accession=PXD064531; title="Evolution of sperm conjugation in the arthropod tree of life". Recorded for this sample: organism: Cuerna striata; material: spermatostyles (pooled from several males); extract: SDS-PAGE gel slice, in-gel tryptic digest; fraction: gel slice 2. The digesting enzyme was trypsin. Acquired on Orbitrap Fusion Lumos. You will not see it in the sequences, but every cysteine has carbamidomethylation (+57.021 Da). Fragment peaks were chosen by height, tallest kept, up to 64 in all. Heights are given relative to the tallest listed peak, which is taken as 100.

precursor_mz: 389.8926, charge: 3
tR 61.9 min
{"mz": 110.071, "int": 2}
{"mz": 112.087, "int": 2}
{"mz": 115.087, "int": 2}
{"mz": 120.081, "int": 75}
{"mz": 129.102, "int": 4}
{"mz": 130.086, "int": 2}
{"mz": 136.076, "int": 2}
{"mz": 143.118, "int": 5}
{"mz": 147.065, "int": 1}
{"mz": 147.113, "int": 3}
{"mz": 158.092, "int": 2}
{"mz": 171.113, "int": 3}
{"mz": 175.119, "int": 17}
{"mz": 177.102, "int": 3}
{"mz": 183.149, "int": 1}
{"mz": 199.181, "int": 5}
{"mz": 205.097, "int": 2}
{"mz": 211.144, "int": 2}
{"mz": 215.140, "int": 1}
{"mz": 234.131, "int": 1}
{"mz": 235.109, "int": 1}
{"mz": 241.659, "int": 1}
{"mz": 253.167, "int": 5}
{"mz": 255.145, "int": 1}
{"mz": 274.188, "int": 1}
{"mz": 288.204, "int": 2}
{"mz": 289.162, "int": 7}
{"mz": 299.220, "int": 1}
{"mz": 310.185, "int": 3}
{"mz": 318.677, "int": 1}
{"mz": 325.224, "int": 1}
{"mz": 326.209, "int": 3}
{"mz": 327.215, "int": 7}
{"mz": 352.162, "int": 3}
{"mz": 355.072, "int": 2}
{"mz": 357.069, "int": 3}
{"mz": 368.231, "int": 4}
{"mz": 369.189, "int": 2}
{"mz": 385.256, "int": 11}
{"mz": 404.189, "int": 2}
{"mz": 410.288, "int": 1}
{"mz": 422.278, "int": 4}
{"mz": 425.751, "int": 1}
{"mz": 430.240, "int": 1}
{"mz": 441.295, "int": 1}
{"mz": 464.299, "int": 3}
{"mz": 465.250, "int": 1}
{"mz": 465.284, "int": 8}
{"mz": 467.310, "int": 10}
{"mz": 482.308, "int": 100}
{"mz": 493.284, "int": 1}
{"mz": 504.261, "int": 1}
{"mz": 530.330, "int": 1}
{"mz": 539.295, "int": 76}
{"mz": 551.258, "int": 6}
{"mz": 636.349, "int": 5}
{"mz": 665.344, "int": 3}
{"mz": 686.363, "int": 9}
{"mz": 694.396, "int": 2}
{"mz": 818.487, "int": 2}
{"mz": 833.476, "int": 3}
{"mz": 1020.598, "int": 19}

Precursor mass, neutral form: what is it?
Result 1166.656 Da; calc: (m/z − 1.00728) × 3.

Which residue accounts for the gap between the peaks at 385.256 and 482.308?
The spacing of 97.052 matches proline (P), whose residue mass is 97.053.

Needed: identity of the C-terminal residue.
Arginine, i.e. R.

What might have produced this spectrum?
{"FGIRPDPPLR": "99%"}

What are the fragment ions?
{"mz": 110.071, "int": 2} [unassigned]
{"mz": 112.087, "int": 2} [immonium R-NH3]
{"mz": 115.087, "int": 2} [unassigned]
{"mz": 120.081, "int": 75} [immonium F]
{"mz": 129.102, "int": 4} [unassigned]
{"mz": 130.086, "int": 2} [unassigned]
{"mz": 136.076, "int": 2} [unassigned]
{"mz": 143.118, "int": 5} [int. GI-CO]
{"mz": 147.065, "int": 1} [unassigned]
{"mz": 147.113, "int": 3} [unassigned]
{"mz": 158.092, "int": 2} [y1-NH3]
{"mz": 171.113, "int": 3} [int. GI]
{"mz": 175.119, "int": 17} [y1]
{"mz": 177.102, "int": 3} [a2]
{"mz": 183.149, "int": 1} [int. PL-CO]
{"mz": 199.181, "int": 5} [unassigned]
{"mz": 205.097, "int": 2} [b2]
{"mz": 211.144, "int": 2} [int. PL]
{"mz": 215.140, "int": 1} [unassigned]
{"mz": 234.131, "int": 1} [unassigned]
{"mz": 235.109, "int": 1} [unassigned]
{"mz": 241.659, "int": 1} [y4^2+]
{"mz": 253.167, "int": 5} [unassigned]
{"mz": 255.145, "int": 1} [unassigned]
{"mz": 274.188, "int": 1} [unassigned]
{"mz": 288.204, "int": 2} [y2]
{"mz": 289.162, "int": 7} [unassigned]
{"mz": 299.220, "int": 1} [unassigned]
{"mz": 310.185, "int": 3} [unassigned]
{"mz": 318.677, "int": 1} [unassigned]
{"mz": 325.224, "int": 1} [unassigned]
{"mz": 326.209, "int": 3} [unassigned]
{"mz": 327.215, "int": 7} [int. GIR]
{"mz": 352.162, "int": 3} [unassigned]
{"mz": 355.072, "int": 2} [unassigned]
{"mz": 357.069, "int": 3} [unassigned]
{"mz": 368.231, "int": 4} [y3-NH3]
{"mz": 369.189, "int": 2} [int. RPD]
{"mz": 385.256, "int": 11} [y3]
{"mz": 404.189, "int": 2} [unassigned]
{"mz": 410.288, "int": 1} [unassigned]
{"mz": 422.278, "int": 4} [unassigned]
{"mz": 425.751, "int": 1} [y7^2+]
{"mz": 430.240, "int": 1} [unassigned]
{"mz": 441.295, "int": 1} [unassigned]
{"mz": 464.299, "int": 3} [y4-H2O]
{"mz": 465.250, "int": 1} [unassigned]
{"mz": 465.284, "int": 8} [y4-NH3]
{"mz": 467.310, "int": 10} [unassigned]
{"mz": 482.308, "int": 100} [y4]
{"mz": 493.284, "int": 1} [unassigned]
{"mz": 504.261, "int": 1} [unassigned]
{"mz": 530.330, "int": 1} [unassigned]
{"mz": 539.295, "int": 76} [unassigned]
{"mz": 551.258, "int": 6} [unassigned]
{"mz": 636.349, "int": 5} [unassigned]
{"mz": 665.344, "int": 3} [unassigned]
{"mz": 686.363, "int": 9} [b6]
{"mz": 694.396, "int": 2} [y6]
{"mz": 818.487, "int": 2} [unassigned]
{"mz": 833.476, "int": 3} [unassigned]
{"mz": 1020.598, "int": 19} [y9]